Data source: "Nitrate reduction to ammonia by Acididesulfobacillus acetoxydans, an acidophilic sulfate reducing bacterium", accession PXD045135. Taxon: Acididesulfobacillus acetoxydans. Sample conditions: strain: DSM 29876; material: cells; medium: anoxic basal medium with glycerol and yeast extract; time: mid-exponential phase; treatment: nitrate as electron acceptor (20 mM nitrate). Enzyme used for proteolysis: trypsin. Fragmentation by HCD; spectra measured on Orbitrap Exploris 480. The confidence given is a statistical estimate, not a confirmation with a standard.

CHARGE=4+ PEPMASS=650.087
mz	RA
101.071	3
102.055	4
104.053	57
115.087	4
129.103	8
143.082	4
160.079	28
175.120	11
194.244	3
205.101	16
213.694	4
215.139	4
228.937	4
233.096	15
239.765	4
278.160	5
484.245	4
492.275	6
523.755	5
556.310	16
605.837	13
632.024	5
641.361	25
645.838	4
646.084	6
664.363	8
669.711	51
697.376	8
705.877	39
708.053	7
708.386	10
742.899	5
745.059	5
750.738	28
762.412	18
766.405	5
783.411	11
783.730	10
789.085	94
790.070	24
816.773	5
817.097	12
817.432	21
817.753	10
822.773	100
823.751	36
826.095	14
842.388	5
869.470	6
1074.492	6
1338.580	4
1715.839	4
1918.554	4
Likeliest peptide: MTDQDIRDVIEAVQTVVEHSRR
Probability: 0.99
Next best: none found
Modifications: none; Chemical formula: C107H181N35O38S; Matched intensity: 72%; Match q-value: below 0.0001; Protein match: DegT/DnrJ/EryC1/StrS aminotransferase family (DEACI_0248, A0A8S0WDW4); Protein positions: 366-387; Protein's organism: Acididesulfobacillus acetoxydans
Ions assigned: 101.071 is immonium Q, 102.055 is immonium E, 104.053 is immonium M, 175.120 is y1, 205.101 is a2, 233.096 is b2, 278.160 is y4^2, 492.275 is y8^2, 556.310 is y9^2, 605.837 is y10^2, 632.024 is y16^3, 641.361 is y11^2, 645.838 is parent-NH3^4, 646.084 is parent-NH3^4+i, 669.711 is y17^3, 697.376 is y12-NH3^2, 705.877 is y12^2, 708.053 is y18^3, 708.386 is y18^3+i, 750.738 is y19^3, 762.412 is y13^2, 766.405 is y6-NH3, 783.411 is y6, 789.085 is y20^3, 822.773 is y21^3, 842.388 is b7-H2O, 869.470 is y15^2, 1074.492 is b9, 1715.839 is b15